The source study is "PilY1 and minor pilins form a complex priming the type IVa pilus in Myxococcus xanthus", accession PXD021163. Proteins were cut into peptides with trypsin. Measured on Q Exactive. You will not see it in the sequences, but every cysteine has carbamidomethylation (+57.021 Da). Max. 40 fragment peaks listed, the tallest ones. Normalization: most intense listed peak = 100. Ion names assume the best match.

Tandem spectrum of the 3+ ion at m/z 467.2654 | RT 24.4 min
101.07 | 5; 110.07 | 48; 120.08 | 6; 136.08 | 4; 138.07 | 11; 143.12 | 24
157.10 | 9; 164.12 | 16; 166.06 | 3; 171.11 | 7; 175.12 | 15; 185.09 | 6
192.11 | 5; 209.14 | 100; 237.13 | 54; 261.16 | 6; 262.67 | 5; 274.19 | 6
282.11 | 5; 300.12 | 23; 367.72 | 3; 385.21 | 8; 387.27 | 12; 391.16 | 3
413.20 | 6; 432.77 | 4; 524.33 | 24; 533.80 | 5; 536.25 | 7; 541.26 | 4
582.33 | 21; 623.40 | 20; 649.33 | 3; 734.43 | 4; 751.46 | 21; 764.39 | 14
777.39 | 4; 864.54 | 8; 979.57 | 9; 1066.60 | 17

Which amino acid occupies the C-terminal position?
Arginine (R).

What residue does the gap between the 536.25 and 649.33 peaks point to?
The gap equals 113.08 and corresponds to leucine or isoleucine (L/I), which has a residue mass of 113.08.

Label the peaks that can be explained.
101.07,immonium Q
110.07,immonium H
157.10,int(PS-28)
175.12,y1
185.09,int(PS)
209.14,a2
237.13,b2
262.67,y4^2
274.19,y2
282.11,int(PSD-18)
300.12,int(PSD)
367.72,y6-17^2
387.27,y3
413.20,int(PSDI)
432.77,y7^2
524.33,y4
533.80,y9^2
536.25,b5
541.26,int(PSDIQ)
582.33,y10^2
623.40,y5
649.33,b6
734.43,y6-17
751.46,y6
777.39,b7
864.54,y7
979.57,y8
1066.60,y9

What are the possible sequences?
HVPSDIQVHLVR
Probability: 99%